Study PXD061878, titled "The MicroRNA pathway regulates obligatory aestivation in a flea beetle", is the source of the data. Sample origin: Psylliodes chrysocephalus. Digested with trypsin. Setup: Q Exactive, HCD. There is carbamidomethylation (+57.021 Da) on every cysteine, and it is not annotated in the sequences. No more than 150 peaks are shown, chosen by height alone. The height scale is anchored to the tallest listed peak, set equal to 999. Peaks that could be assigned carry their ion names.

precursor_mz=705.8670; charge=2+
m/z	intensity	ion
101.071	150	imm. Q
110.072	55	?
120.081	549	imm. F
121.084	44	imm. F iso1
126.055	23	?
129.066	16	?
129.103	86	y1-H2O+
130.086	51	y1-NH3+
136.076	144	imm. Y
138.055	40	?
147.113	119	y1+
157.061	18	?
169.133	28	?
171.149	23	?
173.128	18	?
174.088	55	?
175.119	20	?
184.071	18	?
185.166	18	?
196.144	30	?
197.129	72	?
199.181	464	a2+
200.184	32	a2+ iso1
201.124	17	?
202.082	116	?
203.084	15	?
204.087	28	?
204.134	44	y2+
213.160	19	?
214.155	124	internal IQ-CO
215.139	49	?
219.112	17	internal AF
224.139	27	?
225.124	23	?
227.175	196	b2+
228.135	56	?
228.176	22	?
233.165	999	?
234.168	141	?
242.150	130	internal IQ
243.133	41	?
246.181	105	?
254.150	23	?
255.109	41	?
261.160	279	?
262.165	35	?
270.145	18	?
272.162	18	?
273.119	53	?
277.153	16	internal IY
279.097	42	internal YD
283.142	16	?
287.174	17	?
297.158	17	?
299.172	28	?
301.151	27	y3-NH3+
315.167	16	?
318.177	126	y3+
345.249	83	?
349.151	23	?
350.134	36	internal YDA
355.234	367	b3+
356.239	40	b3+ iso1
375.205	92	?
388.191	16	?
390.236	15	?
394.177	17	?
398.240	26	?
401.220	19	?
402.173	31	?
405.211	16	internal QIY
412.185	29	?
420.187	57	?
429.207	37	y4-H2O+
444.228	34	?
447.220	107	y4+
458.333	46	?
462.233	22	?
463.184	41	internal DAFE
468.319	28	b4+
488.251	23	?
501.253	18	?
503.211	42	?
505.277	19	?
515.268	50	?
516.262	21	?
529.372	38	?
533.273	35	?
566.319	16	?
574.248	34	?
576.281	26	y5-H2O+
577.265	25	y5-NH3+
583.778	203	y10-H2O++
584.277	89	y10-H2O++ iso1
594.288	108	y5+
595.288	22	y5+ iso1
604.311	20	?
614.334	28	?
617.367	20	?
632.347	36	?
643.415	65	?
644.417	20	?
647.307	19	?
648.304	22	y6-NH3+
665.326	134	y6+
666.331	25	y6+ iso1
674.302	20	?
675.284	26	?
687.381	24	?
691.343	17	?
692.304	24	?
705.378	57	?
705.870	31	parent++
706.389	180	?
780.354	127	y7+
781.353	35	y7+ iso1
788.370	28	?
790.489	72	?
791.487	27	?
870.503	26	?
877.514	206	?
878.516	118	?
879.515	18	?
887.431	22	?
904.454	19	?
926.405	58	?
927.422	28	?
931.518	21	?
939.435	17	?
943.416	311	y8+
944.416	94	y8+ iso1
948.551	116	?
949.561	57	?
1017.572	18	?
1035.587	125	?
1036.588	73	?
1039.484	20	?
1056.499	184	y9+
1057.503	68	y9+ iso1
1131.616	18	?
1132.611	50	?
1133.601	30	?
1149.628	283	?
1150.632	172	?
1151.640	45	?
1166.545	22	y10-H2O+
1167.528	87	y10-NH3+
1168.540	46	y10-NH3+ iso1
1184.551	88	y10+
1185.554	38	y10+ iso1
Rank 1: LIQIYDAFENGK
Confidence in the match: almost certain
Modifications: none | Chemical formula: C65H99N15O20 | Precursor error: +0.3 ppm | Bonds covered: 10 of 11 | Protein match: Protein kinase domain-containing protein (PSYICH_LOCUS1659, A0A9P0G3C9) | Position in protein: 91-102 | Taxon: Psylliodes chrysocephalus | Neutral mass: 1409.719 Da